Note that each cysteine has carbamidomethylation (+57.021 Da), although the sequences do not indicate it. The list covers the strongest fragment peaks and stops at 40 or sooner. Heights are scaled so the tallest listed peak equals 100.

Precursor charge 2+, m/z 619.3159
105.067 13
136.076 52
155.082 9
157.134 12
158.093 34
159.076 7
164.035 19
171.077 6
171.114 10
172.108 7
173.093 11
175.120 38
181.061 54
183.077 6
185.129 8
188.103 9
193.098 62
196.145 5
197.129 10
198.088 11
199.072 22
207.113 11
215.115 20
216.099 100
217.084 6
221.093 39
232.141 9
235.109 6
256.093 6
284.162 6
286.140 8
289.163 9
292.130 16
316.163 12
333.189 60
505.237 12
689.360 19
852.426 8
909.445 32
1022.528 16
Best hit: SQIGYALGDTGR [high, 99%]
Formula: C52H84N16O19; Error: +6.0 ppm; Explained intensity: 80%; Cleavages seen: 8 of 11; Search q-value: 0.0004
Peak identities:
| m/z | ion |
|---|---|
| 175.120 | y1 |
| 232.141 | y2 |
| 333.189 | y3 |
| 505.237 | y5 |
| 689.360 | y7 |
| 852.426 | y8 |
| 909.445 | y9 |
| 1022.528 | y10 |
| 216.099 | b2 |
| 158.093 | y1-NH3 |
| 215.115 | y2-NH3 |
| 316.163 | y3-NH3 |
| 198.088 | b2-H2O |
| 199.072 | b2-NH3 |
| 188.103 | a2 |
| 157.134 | internal AL-CO |
| 159.076 | internal TG |
| 171.114 | internal IG |
| 185.129 | internal AL |
| 193.098 | internal GY-CO |
| 207.113 | internal YA-CO |
| 217.084 | internal DT |
| 221.093 | internal GY |
| 235.109 | internal YA |
| 286.140 | internal LGD |
| 292.130 | internal GYA |
| 136.076 | Y immonium |

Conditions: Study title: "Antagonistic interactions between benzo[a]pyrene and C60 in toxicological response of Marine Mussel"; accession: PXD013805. Sample: Mytilus galloprovincialis. Conditions of this sample: material: digestive gland. Protein digestion was performed with trypsin. Source instrument: LTQ Orbitrap Velos.